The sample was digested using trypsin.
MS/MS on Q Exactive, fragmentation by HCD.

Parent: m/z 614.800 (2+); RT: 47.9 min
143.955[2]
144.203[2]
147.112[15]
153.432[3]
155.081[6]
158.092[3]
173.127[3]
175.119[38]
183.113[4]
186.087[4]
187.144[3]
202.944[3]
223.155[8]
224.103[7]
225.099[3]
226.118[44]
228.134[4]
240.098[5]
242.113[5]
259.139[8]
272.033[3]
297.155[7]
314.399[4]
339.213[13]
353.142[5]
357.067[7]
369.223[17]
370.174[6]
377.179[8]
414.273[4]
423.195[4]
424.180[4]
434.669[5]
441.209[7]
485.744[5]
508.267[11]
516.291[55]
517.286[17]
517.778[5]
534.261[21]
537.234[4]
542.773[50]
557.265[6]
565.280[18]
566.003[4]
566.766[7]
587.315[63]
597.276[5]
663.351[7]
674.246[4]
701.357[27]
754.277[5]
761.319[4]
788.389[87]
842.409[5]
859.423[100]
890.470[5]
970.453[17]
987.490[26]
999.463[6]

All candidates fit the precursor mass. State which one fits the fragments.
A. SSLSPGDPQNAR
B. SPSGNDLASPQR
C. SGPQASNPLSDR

The peptide is SGPQASNPLSDR (C).

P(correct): 0.99
Labelled peaks: y8 859.423 | y7 788.389 | y5 587.315 | y10++ 542.773 | internal-PQ 226.118 | y1 175.119 | y6 701.357 | y9 987.490 | y10-NH3++ 534.261 | y9-NH3 970.453 | y3 377.179 | internal-PQA 297.155 | b3-H2O 224.103 | b5 441.209 | b4 370.174 | internal-GP 155.081 | b3 242.113 | b4-NH3 353.142 | b5-NH3 424.180 | b5-H2O 423.195 | y1-NH3 158.092